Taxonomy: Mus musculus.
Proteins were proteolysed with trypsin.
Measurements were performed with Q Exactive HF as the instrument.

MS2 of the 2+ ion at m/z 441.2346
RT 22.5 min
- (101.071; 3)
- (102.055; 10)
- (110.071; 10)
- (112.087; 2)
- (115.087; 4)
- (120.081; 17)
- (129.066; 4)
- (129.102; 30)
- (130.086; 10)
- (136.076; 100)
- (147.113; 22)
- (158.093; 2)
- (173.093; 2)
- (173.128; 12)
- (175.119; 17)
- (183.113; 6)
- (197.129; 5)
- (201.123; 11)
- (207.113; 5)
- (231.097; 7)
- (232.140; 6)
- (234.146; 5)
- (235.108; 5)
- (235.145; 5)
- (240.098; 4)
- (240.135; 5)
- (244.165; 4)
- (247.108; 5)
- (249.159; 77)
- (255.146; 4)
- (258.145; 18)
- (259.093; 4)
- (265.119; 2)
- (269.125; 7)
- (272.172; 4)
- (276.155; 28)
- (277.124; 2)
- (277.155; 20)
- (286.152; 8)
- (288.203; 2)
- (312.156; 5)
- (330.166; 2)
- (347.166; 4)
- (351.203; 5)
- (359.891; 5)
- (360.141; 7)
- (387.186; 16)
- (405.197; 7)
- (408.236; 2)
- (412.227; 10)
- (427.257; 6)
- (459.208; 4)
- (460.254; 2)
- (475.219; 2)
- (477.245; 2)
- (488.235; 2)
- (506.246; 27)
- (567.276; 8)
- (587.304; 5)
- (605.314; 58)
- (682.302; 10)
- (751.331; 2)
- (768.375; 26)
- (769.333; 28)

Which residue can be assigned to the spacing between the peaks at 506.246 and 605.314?
The gap equals 99.068 and corresponds to valine (V), which has a residue mass of 99.068.

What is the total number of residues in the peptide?
Residues: 7.

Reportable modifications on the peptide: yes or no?
No reportable modification.

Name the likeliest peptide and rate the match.
LYVTEEK
Probability: 0.99

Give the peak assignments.
mz,ion
136.076,imm Y
249.159,a2
605.314,y5
129.102,y1-H2O
276.155,y2
506.246,y4
768.375,y6
147.113,y1
277.155,b2
258.145,y2-H2O
387.186,y3-H2O
173.128,internal VT-CO
201.123,internal VT
102.055,imm E
130.086,y1-NH3
231.097,internal TE
405.197,y3
360.141,internal TEE
183.113,internal VT-H2O
312.156,internal VTE-H2O
587.304,y5-H2O
459.208,internal VTEE
259.093,internal EE
488.235,y4-H2O
330.166,internal VTE

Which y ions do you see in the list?
y1, y2, y3, y4, y5 and y6.

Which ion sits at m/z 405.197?
The annotation at m/z 405.197 is y3, which stands for the last 3 residues (EEK), charge 1+.

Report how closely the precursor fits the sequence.
Calc. m/z 441.2344, error +0.5 ppm.